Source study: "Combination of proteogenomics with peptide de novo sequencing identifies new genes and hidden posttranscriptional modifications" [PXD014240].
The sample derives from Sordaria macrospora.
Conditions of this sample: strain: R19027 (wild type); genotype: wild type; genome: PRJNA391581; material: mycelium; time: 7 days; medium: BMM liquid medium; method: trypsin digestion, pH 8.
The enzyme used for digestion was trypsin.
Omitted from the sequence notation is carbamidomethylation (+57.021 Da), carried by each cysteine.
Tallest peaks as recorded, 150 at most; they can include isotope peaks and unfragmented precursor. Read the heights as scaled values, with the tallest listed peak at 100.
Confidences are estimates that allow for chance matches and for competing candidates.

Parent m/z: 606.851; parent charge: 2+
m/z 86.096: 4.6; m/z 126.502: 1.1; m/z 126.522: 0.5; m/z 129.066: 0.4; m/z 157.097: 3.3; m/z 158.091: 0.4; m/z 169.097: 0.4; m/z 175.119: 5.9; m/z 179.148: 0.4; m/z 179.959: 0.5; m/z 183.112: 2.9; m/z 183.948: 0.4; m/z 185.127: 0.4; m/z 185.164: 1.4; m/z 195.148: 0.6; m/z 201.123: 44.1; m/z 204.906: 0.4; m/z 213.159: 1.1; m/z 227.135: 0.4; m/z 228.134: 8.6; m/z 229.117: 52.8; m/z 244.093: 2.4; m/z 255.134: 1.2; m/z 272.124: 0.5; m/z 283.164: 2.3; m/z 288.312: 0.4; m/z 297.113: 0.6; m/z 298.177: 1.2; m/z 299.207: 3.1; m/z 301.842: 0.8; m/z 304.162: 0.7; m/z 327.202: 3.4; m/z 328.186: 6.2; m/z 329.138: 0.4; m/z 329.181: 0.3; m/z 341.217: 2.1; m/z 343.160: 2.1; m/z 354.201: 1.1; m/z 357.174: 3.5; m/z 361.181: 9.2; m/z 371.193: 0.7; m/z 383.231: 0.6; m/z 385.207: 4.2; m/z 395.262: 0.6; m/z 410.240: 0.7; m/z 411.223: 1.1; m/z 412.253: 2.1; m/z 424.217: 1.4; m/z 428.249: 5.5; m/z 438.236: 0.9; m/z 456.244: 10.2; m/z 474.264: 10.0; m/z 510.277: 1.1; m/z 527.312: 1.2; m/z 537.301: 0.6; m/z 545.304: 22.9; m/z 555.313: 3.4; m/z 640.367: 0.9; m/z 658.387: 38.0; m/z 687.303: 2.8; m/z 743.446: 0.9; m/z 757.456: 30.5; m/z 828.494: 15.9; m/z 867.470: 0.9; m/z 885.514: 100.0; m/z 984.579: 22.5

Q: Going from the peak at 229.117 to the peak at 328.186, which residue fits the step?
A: Taking the difference yields 99.069, in agreement with valine (V), residue mass 99.068.

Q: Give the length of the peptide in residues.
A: It has 12 residues.

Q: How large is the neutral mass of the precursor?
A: 1211.687 Da [(m/z − 1.00728) × 2].

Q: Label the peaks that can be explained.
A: y1 +R at 175.119, y2 +E at 304.162, y3 +G at 361.181, y4 +I at 474.264, y5 +A at 545.304, y6 +I at 658.387, y7 +V at 757.456, y8 +A at 828.494, y9 +G at 885.514, y10 +V at 984.579, b2 +DL at 229.117, b3 +V at 328.186, b4 +G at 385.207, b5 +A at 456.244, b6 +V at 555.313, y1-NH3 at 158.091, b5-H2O at 438.236, b6-H2O at 537.301, a2 at 201.123, a5 at 428.249, int GA at 129.066, int VG at 157.097, int IA at 185.127, int LV-CO at 185.164, int LV at 213.159, int VGA at 228.134, int VGAV at 327.202, int LVGA at 341.217, int AIGE at 371.193, immonium L/I at 86.096

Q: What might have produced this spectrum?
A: DLVGAVIAIGER
Confidence in the match: 0.99
Other possibilities: none

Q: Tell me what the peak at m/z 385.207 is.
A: The ion at m/z 385.207 is b4, corresponding to the first 4 residues (DLVG), charge 1+.